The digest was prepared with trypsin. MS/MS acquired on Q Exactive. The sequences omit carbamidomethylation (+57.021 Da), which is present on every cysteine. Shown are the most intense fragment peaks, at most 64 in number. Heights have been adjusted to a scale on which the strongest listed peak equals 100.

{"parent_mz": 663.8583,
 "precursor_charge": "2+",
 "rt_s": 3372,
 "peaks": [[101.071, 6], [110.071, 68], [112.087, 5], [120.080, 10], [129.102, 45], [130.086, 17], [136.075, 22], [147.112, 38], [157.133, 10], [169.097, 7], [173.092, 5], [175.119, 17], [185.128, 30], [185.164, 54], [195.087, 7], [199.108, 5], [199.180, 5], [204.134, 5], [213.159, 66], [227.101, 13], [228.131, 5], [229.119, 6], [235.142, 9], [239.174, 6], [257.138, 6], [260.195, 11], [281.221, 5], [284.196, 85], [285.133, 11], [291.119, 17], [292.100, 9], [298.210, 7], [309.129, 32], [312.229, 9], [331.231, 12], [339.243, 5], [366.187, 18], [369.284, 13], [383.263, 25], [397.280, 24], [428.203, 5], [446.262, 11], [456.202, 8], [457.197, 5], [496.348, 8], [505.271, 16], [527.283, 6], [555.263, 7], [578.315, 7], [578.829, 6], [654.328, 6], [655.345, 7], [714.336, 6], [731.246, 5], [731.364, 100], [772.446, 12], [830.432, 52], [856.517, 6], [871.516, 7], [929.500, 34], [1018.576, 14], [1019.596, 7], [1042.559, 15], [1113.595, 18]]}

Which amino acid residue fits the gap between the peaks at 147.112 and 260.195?
Peak-to-peak difference 113.083; matches leucine or isoleucine (L/I), residue mass 113.084.

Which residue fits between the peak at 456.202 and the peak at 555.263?
The observed gap, 99.061, agrees with the residue mass of valine (V), 99.068.

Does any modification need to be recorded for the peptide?
No, none to report.

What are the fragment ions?
| m/z | ion |
|---|---|
| 110.07 | H immonium |
| 129.10 | y1-H2O |
| 147.11 | y1 |
| 309.13 | b3 |
| 130.09 | y1-NH3 |
| 291.12 | b3-H2O |
| 1018.58 | y9 |
| 772.45 | y7 |
| 331.23 | y3 |
| 446.26 | y4 |
| 260.20 | y2 |
| 120.08 | F immonium |
| 292.10 | b3-NH3 |
| 456.20 | b4 |
| 555.26 | b5 |
| 578.32 | y10++ |
| 871.52 | y8 |
| 655.35 | precursor-NH3++ |
| 654.33 | b6 |
| 428.20 | a4 |

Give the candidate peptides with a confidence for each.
{"NGHFVVNLDALK": "secure"}
Likely also present: LVALVVPEASATR [z=2] - y1 175.12, b2 213.16, b3 284.20, b4 397.28, b5 496.35, y5 505.27, y7 731.36, y8 830.43, y9 929.50